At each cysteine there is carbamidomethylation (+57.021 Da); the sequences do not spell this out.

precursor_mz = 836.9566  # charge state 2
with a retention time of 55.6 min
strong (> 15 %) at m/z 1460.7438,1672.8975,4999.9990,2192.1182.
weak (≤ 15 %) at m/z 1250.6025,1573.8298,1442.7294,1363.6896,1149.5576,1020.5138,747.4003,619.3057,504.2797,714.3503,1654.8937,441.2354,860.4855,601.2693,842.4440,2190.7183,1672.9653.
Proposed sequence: VLPLTECLKDTVER, probability 99%
Formula: C72H125N19O24S; Error: +7.2 ppm; Explained intensity: 75%; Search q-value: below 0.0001
Ions assigned: 441.2354 is int PLTE, 504.2797 is y(4), 601.2693 is int PLTEC, 619.3057 is y(5), 714.3503 is int PLTECL, 747.4003 is y(6), 860.4855 is y(7), 1020.5138 is y(8), 1149.5576 is y(9), 1250.6025 is y(10), 1363.6896 is y(11), 1442.7294 is y(12)-18, 1460.7438 is y(12), 1573.8298 is y(13), 1672.8975 is precursor

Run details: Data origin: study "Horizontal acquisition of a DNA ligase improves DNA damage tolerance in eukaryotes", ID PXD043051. Sample organism: Adineta vaga. The sample: material: whole animal soluble protein extract. Protease: trypsin. Acquired on timsTOF Pro.